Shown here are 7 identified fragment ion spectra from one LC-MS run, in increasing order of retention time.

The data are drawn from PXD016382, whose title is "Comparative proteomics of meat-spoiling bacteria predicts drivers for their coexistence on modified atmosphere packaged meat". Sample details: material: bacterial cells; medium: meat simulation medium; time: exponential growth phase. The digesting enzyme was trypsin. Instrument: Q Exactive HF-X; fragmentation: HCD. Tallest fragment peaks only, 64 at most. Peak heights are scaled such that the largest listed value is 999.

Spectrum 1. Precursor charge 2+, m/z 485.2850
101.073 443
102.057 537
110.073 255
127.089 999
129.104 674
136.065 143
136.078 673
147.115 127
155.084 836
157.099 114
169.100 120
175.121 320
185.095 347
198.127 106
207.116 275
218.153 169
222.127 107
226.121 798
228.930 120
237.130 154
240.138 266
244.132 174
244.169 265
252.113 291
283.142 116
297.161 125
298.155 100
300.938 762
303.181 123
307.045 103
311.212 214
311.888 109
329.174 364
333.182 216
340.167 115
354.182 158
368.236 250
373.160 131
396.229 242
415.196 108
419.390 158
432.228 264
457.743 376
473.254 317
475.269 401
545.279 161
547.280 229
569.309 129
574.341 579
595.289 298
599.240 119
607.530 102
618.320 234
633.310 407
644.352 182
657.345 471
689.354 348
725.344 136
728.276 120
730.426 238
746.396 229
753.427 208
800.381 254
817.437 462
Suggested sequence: [Gln->pyro-Glu]-QKGVVATQR (good)
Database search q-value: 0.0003
Ion assignments:
- y1, 175.121
- y2, 303.181
- y4, 475.269
- y5, 574.341
- y7, 730.426
- b2, 240.138
- b3, 297.161
- b4, 396.229
- b2-H2O, 222.127
- a4, 368.236
- imm(Q), 101.073
Likely also present: GPAIM[Oxidation]PGGQK (2+), giving y1 147.115, b2 155.084, b3 226.121, y6 633.310, y7 746.396, y8 817.437

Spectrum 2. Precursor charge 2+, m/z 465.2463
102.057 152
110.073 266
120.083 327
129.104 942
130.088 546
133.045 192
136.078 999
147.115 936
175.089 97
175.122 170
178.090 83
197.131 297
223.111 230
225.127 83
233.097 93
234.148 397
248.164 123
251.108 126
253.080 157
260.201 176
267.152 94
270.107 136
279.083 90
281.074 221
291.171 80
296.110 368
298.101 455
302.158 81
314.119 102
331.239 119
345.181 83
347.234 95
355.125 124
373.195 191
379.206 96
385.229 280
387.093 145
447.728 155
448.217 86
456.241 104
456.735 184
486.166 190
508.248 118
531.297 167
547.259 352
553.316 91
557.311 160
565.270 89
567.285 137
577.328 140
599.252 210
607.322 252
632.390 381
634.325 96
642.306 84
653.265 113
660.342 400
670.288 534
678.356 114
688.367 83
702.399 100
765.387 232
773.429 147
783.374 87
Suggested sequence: C[Carbamidomethyl]HGMIAIK (firm)
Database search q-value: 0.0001; Protein match: Cell division protein FtsA (ftsA, A0A1D2LTL3); Protein positions: 89-96
Ion assignments:
- y1, 147.115
- y2, 260.201
- y3, 331.239
- y6, 632.390
- y7++, 385.229
- b2, 298.101
- b3, 355.125
- b4, 486.166
- b5, 599.252
- b6, 670.288
- b7, 783.374
- y1-H2O, 129.104
- y1-NH3, 130.088
- a1, 133.045
- a2, 270.107
- precursor-H2O++, 456.241
- precursor-NH3++, 456.735
- internal GMI, 302.158
- internal GMIA, 373.195
- imm(H), 110.073

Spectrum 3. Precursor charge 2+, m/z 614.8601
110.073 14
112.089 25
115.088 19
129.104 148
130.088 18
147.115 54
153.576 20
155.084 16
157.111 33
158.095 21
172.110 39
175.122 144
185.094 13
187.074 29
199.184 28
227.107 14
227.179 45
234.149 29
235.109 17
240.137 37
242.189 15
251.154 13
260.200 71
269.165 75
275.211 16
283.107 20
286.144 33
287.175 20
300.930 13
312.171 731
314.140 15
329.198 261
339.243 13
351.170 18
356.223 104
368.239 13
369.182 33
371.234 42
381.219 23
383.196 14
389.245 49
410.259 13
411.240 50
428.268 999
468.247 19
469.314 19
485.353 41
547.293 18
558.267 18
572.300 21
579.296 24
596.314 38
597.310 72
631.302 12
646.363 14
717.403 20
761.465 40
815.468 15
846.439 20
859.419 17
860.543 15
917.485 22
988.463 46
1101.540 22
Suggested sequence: [Gln->pyro-Glu]-QKEVFEPIKK (good)
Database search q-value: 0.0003; Protein match: Cysteine--tRNA ligase (cysS, A0A1D2LV38); Protein positions: 12-21
Ion assignments:
- y1, 147.115
- y2, 275.211
- y4, 485.353
- y6, 761.465
- y7, 860.543
- b2, 240.137
- b3, 369.182
- b4, 468.247
- y1-H2O, 129.104
- y1-NH3, 130.088
- b3-H2O, 351.170
- b5-H2O, 597.310
Likely also present: SPEAEAVAEATR (2+), giving y1 175.122, b2 185.094, b3 314.140, y5 547.293, y6 646.363, y7 717.403, y8 846.439, y9 917.485

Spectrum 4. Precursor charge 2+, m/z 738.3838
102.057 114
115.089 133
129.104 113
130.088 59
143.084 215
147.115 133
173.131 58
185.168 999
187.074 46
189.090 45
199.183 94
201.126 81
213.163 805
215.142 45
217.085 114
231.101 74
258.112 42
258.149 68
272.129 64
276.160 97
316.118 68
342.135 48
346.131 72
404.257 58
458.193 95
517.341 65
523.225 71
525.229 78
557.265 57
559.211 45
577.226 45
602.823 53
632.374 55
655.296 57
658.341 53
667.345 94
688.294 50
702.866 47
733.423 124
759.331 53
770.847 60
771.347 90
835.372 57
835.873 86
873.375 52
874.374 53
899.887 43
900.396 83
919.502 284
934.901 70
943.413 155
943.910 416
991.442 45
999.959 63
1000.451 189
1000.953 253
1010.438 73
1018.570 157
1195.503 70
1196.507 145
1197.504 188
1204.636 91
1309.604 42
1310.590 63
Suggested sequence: AAEGEVWTDLKEK (firm)
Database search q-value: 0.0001; Protein match: 30S ribosomal protein S1 (rpfA, A0A1D2LUN4); Protein positions: 86-98
Ion assignments:
- y1, 147.115
- y2, 276.160
- y3, 404.257
- y4, 517.341
- y5, 632.374
- y6, 733.423
- y7, 919.502
- y8, 1018.570
- y10, 1204.636
- y10++, 602.823
- y11++, 667.345
- y12++, 702.866
- b2, 143.084
- b3, 272.129
- b5, 458.193
- b6, 557.265
- y1-H2O, 129.104
- y1-NH3, 130.088
- y2-H2O, 258.149
- y11-H2O++, 658.341
- a2, 115.089
- internal AEG, 258.112
- internal EGE, 316.118
- imm(E), 102.057

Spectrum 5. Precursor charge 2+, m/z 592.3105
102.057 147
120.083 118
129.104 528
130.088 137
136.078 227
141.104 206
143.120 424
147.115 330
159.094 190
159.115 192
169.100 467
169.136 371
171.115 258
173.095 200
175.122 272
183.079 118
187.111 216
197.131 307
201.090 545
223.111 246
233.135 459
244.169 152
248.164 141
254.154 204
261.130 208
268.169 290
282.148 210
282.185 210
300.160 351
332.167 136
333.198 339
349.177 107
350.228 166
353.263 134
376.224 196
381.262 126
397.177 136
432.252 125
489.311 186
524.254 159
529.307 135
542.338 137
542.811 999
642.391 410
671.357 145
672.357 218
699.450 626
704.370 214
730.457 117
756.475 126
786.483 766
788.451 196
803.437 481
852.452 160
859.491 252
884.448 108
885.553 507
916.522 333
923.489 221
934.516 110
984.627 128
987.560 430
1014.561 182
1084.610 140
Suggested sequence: M[Oxidation]LAGM[Oxidation]NVFIR (good)
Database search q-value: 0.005
Ion assignments:
- y1, 175.122
- y7, 852.452
- y8, 923.489
- b2, 261.130
- b3, 332.167
- y7-CH4SO, 788.451
- y8-CH4SO, 859.491
- b2-CH4SO, 197.131
- b3-CH4SO, 268.169
- a2, 233.135
- imm(F), 120.083
Likely also present: EAVVSPIIGATK (2+), giving y1 147.115, b2 201.090, y2 248.164, b3 300.160, y4 376.224, y5 489.311, y7 699.450, y8 786.483, y9 885.553, y10 984.627

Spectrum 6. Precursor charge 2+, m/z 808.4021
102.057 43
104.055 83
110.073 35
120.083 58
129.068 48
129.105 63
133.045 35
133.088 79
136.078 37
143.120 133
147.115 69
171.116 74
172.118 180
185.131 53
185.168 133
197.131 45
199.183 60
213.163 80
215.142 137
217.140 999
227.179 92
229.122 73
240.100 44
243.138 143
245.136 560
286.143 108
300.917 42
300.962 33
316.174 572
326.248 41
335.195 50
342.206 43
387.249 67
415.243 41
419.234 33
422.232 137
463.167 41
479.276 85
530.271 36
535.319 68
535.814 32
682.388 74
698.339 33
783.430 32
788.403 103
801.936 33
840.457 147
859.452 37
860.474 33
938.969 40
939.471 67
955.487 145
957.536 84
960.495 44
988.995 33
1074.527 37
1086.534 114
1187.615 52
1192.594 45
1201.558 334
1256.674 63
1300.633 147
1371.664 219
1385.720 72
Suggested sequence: MIAVDMDGTFLSSTK (firm)
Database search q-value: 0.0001
Ion assignments:
- y1, 147.115
- y3, 335.195
- y4, 422.232
- y5, 535.319
- y6, 682.388
- y7, 783.430
- y8, 840.457
- y9, 955.487
- y10, 1086.534
- y11, 1201.558
- y12, 1300.633
- y13, 1371.664
- b2, 245.136
- b3, 316.174
- b4, 415.243
- b5, 530.271
- y1-H2O, 129.105
- a2, 217.140
- a4, 387.249
- internal AV-CO, 143.120
- internal AV, 171.116
- internal IA, 185.131
- internal AVD, 286.143
- internal GTFL, 419.234
- imm(M), 104.055
- imm(F), 120.083

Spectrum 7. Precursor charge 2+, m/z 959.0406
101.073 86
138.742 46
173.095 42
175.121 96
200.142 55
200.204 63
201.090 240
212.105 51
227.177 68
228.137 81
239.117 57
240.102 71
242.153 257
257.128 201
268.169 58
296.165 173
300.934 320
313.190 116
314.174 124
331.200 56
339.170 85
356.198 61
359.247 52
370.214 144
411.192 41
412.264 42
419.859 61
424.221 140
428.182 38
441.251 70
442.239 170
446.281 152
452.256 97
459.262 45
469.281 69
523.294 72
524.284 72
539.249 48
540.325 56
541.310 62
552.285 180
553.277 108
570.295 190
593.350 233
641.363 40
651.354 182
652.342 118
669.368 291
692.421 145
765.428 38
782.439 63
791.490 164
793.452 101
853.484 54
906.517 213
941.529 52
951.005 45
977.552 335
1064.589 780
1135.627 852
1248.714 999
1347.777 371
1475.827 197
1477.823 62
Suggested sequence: EALQQVLASADVVFSALR (firm)
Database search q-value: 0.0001; Protein match: Glutamyl-tRNA reductase (hemA, A0A1D2KTM0); Protein positions: 236-253
Ion assignments:
- y1, 175.121
- y3, 359.247
- y4, 446.281
- y5, 593.350
- y6, 692.421
- y7, 791.490
- y8, 906.517
- y9, 977.552
- y10, 1064.589
- y11, 1135.627
- y12, 1248.714
- y13, 1347.777
- y14, 1475.827
- b2, 201.090
- b3, 314.174
- b4, 442.239
- b5, 570.295
- b6, 669.368
- b7, 782.439
- b8, 853.484
- y10-NH3++, 524.284
- y15-H2O++, 793.452
- b3-H2O, 296.165
- b4-H2O, 424.221
- b5-H2O, 552.285
- b5-NH3, 553.277
- b6-H2O, 651.354
- b6-NH3, 652.342
- b7-NH3, 765.428
- a2, 173.095
- internal QV-CO, 200.142
- internal QV, 228.137
- internal LQ, 242.153
- internal QQ, 257.128
- internal ALQ, 313.190
- internal QQV, 356.198
- internal LQQ, 370.214
- internal QVLA, 412.264
- internal ALQQ, 441.251
- internal LQQV, 469.281
- imm(Q), 101.073